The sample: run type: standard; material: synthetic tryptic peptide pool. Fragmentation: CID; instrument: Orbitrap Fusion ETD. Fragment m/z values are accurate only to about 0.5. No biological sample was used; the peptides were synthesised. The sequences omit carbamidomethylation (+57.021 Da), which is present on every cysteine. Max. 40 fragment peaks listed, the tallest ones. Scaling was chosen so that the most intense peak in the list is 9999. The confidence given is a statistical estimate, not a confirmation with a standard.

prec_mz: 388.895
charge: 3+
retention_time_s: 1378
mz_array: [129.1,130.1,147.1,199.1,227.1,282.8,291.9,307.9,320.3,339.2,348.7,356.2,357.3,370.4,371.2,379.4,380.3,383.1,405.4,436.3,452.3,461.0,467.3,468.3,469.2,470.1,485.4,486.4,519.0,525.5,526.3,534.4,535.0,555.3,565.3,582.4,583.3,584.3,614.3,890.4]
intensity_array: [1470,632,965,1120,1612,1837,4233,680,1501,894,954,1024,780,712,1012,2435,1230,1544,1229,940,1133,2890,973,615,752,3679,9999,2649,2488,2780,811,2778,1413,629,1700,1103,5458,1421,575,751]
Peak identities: 485.4 (y4); 583.3 (b6); 291.9 (y5^2+); 470.1 (y9^2+); 461.0 (y9-H2O^2+); 525.5 (y10-H2O^2+); 534.4 (y10^2+); 486.4 (y4 isotope); 227.1 (b2); 383.1 (precursor-H2O^3+); 320.3 (y6^2+); 129.1 (y1-H2O); 584.3 (b6 isotope); 405.4 (y8^2+); 199.1 (a2); 582.4 (y5); 356.2 (b3); 371.2 (y3-NH3); 467.3 (y4-H2O); 147.1 (y1); 348.7 (y7^2+); 469.2 (b4); 890.4 (b9); 370.4 (y3-H2O); 555.3 (a6)
Potential peptides:
1. PEELGGPPLKK - near certain, 99%
Modified residues: none; Elemental formula: C53H89N13O16; Intensity explained: 75%; Neutral mass: 1163.663 Da; Termini: one end was not made by the enzyme; Order not shown by the fragments: P8-L9